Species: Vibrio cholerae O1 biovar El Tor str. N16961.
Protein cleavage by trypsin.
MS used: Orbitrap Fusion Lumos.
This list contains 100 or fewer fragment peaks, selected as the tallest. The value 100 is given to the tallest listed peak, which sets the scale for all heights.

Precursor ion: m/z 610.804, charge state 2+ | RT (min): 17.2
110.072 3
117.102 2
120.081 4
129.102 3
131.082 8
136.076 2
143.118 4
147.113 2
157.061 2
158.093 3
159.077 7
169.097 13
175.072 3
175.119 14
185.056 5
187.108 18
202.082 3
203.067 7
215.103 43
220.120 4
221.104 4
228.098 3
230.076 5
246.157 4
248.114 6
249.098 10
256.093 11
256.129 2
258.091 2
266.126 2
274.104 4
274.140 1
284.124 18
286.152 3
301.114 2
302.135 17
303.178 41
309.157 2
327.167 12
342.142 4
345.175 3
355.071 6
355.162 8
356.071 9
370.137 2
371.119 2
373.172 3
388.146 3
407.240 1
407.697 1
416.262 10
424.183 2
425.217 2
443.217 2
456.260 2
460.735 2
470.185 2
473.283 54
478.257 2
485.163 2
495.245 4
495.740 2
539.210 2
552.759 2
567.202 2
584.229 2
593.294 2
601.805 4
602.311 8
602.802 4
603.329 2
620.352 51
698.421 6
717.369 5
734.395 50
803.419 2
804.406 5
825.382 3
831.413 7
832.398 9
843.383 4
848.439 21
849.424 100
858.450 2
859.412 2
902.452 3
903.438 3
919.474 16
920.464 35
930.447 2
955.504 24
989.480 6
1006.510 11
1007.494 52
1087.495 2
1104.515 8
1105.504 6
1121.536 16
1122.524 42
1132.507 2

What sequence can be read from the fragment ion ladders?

The precursor ion (m/z 610.804, charge 2+) has a neutral mass of 1219.593 Da.

From a start of water plus a proton (19.018), the y ions read from the C-terminal end:
y1 175.119: +156.101 = R
y2 246.157: +71.038 = A
y3 303.178: +57.021 = G
y4 416.262: +113.084 = L/I
y5 473.283: +57.021 = G
y6 620.352: +147.069 = F
y7 734.395: +114.043 = N
y8 848.439: +114.044 = N
y9 919.474: +71.035 = A
y10 1006.510: +87.036 = S
y11 1121.536: +115.026 = D
End of the y ladder to MH+: 99.06 = V

Here is the b series, read from the N-terminus and starting from a proton (1.007):
b2 215.103: +214.096 = a gap that fits D + V (order open)
b3 302.135: +87.032 = S
b4 373.172: +71.037 = A

It matches VDSANNFGIGAR, which is 1219.595 Da by calculation. Note that the steps do not separate L from I.

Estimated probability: 0.99
Matched peaks: 175.119 y1; 246.157 y2; 303.178 y3; 416.262 y4; 473.283 y5; 620.352 y6; 734.395 y7; 848.439 y8; 919.474 y9; 1006.510 y10; 1121.536 y11; 215.103 b2; 302.135 b3; 373.172 b4; 158.093 y1-NH3; 286.152 y3-NH3; 456.260 y5-NH3; 603.329 y6-NH3; 717.369 y7-NH3; 831.413 y8-NH3; 902.452 y9-NH3; 989.480 y10-NH3; 495.245 y10-NH3++; 1104.515 y11-NH3; 552.759 y11-NH3++; 284.124 b3-H2O; 355.162 b4-H2O; 470.185 b5-NH3; 584.229 b6-NH3; 187.108 a2; 274.140 a3; 345.175 a4; 601.805 precursor-H2O++; 131.082 SA-CO internal; 159.077 SA internal; 175.072 DS-CO internal; 185.056 DS-H2O internal; 203.067 DS internal; 256.093 DSA-H2O internal; 274.104 DSA internal; 388.146 DSAN internal; 120.081 imm(F)